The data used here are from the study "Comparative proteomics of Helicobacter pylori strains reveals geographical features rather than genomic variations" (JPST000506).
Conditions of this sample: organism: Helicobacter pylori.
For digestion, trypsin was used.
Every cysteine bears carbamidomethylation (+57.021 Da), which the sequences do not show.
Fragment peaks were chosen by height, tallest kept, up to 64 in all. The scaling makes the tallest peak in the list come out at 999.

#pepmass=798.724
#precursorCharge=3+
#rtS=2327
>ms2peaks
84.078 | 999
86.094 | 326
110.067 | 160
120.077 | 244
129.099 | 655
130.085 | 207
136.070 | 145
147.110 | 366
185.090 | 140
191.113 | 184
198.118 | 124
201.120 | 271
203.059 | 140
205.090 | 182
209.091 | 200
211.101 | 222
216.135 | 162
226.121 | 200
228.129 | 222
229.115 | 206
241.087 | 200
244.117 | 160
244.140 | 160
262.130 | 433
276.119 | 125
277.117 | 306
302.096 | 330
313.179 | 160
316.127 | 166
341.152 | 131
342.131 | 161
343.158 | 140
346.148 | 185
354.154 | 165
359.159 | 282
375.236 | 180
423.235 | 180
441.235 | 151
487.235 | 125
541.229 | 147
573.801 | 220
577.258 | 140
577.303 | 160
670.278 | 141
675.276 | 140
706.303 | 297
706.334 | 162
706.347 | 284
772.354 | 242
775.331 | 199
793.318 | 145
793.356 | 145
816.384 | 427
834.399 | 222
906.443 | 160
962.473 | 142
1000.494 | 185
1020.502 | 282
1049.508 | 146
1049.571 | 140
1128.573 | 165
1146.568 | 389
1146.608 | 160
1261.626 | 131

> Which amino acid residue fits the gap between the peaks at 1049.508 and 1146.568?
The gap is 97.060, which matches proline (P), residue mass 97.053.

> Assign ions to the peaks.
imm(L/I) at 86.09 | y1-NH3 at 130.09 | y1 at 147.11 | int. PS at 185.09 | a2 at 216.14 | b2-H2O at 226.12 | b2 at 244.14 | y2 at 262.13 | int. FE at 277.12 | int. DDA at 302.10 | b3-H2O at 341.15 | b3-NH3 at 342.13 | int. NLD at 343.16 | b3 at 359.16 | y3 at 375.24 | y10(2+) at 573.80 | b5 at 577.26 | y5 at 577.30 | b6 at 706.30 | y6 at 706.33 | b14-NH3(2+) at 772.35 | b7-H2O at 775.33 | b7 at 793.32 | y7-H2O at 816.38 | y7 at 834.40 | b8 at 906.44 | y8 at 962.47 | b9 at 1020.50 | y9 at 1049.51 | y10-H2O at 1128.57 | y10 at 1146.57 | y11 at 1261.63

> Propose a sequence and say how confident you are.
KDDAFESLNLDPSKQESDLDK
Reliability: firm
Not ruled out: none in contention

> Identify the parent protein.
SPOR domain-containing protein (F7218_00255, A0A7K1NY59, Helicobacter pylori), residues 72 to 92.

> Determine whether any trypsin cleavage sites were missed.
2 missed, following K1 and K14.